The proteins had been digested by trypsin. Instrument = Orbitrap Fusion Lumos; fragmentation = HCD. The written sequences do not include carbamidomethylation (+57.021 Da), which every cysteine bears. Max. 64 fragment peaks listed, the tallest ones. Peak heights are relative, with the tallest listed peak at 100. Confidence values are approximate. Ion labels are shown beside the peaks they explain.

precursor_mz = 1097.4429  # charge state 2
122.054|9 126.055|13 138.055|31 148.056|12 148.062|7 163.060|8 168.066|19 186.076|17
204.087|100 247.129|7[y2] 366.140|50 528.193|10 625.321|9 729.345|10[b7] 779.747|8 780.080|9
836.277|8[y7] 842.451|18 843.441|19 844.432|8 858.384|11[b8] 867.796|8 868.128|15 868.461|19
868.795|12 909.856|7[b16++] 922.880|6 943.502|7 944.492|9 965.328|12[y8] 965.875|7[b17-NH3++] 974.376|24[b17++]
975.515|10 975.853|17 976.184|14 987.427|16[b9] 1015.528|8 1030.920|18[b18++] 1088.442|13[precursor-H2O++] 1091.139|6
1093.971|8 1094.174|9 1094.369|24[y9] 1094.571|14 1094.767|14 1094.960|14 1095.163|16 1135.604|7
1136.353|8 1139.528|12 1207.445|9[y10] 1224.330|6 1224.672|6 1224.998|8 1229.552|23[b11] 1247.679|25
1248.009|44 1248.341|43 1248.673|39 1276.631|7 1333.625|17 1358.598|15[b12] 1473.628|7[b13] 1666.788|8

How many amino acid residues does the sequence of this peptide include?
A total of 19 residues.

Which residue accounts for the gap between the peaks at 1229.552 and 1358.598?
The spacing comes out at 129.046. That corresponds to glutamate (E), residue mass 129.043.

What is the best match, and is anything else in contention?
  AEAEKAEEELEEDDDDELD (0.99)

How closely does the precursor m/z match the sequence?
m/z calculated: 1097.4375. Resulting error: +4.9 ppm.